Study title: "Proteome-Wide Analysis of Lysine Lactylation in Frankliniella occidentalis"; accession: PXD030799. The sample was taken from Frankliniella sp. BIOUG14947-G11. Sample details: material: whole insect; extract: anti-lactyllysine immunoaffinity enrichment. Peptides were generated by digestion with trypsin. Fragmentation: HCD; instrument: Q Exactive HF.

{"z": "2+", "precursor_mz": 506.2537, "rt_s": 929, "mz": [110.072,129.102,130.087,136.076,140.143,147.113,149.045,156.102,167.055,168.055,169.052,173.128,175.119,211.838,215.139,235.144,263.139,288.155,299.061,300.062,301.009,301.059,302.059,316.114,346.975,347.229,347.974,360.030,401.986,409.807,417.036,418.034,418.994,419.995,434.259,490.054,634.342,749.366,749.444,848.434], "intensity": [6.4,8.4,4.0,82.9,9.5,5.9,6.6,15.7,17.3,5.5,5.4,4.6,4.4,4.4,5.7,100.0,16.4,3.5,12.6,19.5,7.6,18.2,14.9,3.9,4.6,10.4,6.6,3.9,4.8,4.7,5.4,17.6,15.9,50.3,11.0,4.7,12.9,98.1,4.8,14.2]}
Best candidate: YVDEASK[+72.0211]K - good, 90%
Mods: lactylation on K7
Formula: C44H70N10O17
Mass error: +0.8 ppm
Intensity explained: 57%
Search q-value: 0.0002
Measured neutral mass: 1010.493 Da
Fragment assignments: 129.102 = y1-H2O, 130.087 = y1-NH3, 136.076 = imm Y, 147.113 = y1, 235.144 = a2, 263.139 = b2, 288.155 = int(SK[+72.0211]), 316.114 = int(DEA), 347.229 = y2, 434.259 = y3, 634.342 = y5, 749.366 = y6, 848.434 = y7